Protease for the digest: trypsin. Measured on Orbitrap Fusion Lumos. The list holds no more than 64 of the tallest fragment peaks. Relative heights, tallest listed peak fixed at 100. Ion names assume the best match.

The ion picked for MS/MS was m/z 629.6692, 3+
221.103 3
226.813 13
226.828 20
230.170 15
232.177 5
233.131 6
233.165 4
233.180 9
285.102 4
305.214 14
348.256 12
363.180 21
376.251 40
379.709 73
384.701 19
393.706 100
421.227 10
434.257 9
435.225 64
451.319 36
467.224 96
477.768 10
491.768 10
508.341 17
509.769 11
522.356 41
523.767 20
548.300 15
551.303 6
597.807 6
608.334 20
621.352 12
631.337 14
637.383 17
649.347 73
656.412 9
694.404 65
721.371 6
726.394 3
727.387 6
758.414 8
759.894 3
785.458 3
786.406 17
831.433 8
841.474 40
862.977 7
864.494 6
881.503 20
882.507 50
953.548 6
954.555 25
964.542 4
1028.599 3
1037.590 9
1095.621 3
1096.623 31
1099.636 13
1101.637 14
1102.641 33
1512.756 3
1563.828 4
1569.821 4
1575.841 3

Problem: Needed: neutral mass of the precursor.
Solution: The value is 1885.986 Da, the product of (m/z − 1.00728) and 3.

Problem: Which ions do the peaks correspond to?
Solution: 451.32 = y1 +K[+304.2071] | 522.36 = y2 +A | 637.38 = y3 +D | 694.40 = y4 +G | 841.47 = y5 +F | 954.56 = y6 +L | 551.30 = y7²⁺ +M[+15.9949] | 434.26 = b1 +[+304.2071]-E | 548.30 = b2 +N | 649.35 = b3 +T | 786.41 = b4 +H | 393.71 = b4²⁺ | 467.22 = b5²⁺ +M[+15.9949] | 523.77 = b6²⁺ +L | 1037.59 = y7-CH4SO | 631.34 = b3-H2O | 384.70 = b4-H2O²⁺ | 621.35 = a3 | 758.41 = a4 | 608.33 = precursor-CH4SO³⁺ | 285.10 = internal-HM[+15.9949] | 305.21 = tag ion

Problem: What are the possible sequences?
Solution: [+304.2071]-ENTHM[+15.9949]LFGDAK[+304.2071]
Posterior probability: 0.99

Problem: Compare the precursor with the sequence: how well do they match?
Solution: Calculated m/z 629.6691 implies an error of +0.2 ppm.

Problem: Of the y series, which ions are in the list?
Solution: y1, y2, y3, y4, y5, y6 and y7.

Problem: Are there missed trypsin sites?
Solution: None.

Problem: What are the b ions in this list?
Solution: b1, b2, b3, b4, b5 and b6.